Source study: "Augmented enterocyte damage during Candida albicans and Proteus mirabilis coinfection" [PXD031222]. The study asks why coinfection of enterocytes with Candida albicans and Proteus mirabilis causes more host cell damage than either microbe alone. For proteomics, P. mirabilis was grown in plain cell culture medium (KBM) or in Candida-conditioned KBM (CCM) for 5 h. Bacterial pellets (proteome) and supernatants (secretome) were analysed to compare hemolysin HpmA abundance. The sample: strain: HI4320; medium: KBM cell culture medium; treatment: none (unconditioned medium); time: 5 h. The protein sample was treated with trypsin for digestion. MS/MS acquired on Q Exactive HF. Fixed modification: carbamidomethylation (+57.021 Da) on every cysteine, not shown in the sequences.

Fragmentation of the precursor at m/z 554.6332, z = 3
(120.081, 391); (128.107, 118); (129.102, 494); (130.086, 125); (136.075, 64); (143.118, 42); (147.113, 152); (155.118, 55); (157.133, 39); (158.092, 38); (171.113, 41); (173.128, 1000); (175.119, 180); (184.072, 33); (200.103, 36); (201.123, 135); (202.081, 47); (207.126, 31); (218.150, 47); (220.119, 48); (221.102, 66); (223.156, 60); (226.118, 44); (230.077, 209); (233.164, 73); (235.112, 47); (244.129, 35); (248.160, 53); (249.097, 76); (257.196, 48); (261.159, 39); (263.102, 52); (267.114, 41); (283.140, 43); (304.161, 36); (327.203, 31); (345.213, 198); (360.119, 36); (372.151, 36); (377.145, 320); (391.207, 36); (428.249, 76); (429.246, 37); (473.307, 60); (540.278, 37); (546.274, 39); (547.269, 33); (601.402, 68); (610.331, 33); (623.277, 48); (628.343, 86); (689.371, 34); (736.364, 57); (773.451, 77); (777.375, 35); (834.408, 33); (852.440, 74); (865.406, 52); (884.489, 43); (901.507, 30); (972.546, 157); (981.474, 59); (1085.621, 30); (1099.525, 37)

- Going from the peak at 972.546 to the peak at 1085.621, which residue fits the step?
  Here the gap is 113.075, a match for leucine or isoleucine (L/I) with its residue mass of 113.084.

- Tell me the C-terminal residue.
  Residue: lysine (K).

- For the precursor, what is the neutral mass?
  1660.878 Da; that is (m/z − 1.00728) times 3.

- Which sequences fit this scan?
    TVNDFIAQGDKKPTK: 0.99

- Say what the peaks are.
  [(147.113, "y1"), (248.160, "y2"), (345.213, "y3"), (473.307, "y4"), (601.402, "y5"), (773.451, "y7"), (901.507, "y8"), (972.546, "y9"), (1085.621, "y10"), (201.123, "b2"), (129.102, "y1-H2O"), (130.086, "y1-NH3"), (327.203, "y3-H2O"), (884.489, "y8-NH3"), (173.128, "a2"), (200.103, "internal-AQ"), (202.081, "internal-ND-CO"), (230.077, "internal-ND"), (233.164, "internal-FI-CO"), (244.129, "internal-DK"), (257.196, "internal-KK"), (261.159, "internal-FI"), (263.102, "internal-DF"), (372.151, "internal-AQGD"), (377.145, "internal-NDF"), (429.246, "internal-GDKK"), (120.081, "immonium F")]

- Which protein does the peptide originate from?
  Plasmid stability/partitioning protein (PMIP35, B1VJ76, Proteus mirabilis), residues 20 to 34.

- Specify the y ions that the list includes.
  y1, y2, y3, y4, y5, y7, y8, y9 and y10.

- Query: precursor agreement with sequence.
  The calculated m/z equals 554.6334; accordingly, the error equals -0.4 ppm.